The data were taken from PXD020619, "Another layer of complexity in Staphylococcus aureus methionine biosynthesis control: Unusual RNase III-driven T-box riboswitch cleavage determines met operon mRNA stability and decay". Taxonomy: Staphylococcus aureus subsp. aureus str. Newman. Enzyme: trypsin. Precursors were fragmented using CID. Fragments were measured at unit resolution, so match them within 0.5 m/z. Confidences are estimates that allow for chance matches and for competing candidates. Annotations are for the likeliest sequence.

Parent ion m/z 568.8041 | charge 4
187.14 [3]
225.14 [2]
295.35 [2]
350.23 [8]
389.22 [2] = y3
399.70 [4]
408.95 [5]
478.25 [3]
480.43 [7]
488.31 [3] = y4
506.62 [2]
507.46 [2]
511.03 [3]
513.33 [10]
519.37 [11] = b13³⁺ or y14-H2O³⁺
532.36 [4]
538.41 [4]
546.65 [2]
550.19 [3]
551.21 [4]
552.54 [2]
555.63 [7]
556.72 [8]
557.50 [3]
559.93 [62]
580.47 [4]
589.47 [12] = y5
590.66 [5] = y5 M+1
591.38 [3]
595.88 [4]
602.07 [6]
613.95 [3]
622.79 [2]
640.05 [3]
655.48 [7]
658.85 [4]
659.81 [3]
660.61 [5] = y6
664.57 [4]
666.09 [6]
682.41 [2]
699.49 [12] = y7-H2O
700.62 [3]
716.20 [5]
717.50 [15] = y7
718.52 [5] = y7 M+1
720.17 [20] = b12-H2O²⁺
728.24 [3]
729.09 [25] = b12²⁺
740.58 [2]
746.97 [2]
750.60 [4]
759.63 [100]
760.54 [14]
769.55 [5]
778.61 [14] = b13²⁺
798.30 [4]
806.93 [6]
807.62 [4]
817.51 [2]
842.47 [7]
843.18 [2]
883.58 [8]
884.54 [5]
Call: EEAEKLKEQLEEVGATVEIK - 50% / EEAEKLKEQLEEVGATVELK - 50%
Leucine and isoleucine cannot be told apart here.